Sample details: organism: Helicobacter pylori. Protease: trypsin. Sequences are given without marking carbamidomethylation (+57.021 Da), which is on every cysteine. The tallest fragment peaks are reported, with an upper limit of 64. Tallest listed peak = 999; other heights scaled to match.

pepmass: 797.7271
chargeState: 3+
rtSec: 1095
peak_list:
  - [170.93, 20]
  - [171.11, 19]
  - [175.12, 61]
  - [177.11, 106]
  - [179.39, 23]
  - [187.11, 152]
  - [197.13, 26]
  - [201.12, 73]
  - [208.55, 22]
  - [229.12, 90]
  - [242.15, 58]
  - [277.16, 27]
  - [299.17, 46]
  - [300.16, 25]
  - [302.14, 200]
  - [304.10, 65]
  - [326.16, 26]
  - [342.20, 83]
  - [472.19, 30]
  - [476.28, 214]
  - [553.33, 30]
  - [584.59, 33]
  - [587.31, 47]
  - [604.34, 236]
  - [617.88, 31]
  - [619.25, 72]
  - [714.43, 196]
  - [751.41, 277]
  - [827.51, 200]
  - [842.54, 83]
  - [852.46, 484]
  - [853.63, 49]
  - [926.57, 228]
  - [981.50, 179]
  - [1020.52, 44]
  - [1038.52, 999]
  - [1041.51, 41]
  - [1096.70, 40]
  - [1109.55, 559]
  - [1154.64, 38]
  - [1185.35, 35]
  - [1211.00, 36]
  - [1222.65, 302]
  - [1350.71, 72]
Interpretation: SVDMGFFSGIQLAGETFQSTLR
Estimated confidence: 99%
Calculated mass: 2390.1576 Da | Explained intensity: 72% | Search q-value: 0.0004 | Measured neutral mass: 2390.159 Da | Stretches of unproven order: S1-V2, M4-I10, S19-L21
Marked peaks: 175.12 is y1, 476.28 is y4, 604.34 is y5, 751.41 is y6, 852.46 is y7, 981.50 is y8, 1038.52 is y9, 1109.55 is y10, 1222.65 is y11, 1350.71 is y12, 187.11 is b2, 302.14 is b3, 587.31 is y5-NH3, 1020.52 is y9-H2O, 472.19 is b5-H2O, 619.25 is b6-H2O, 171.11 is GI internal, 242.15 is IQ internal, 299.17 is GIQ internal, 304.10 is DMG internal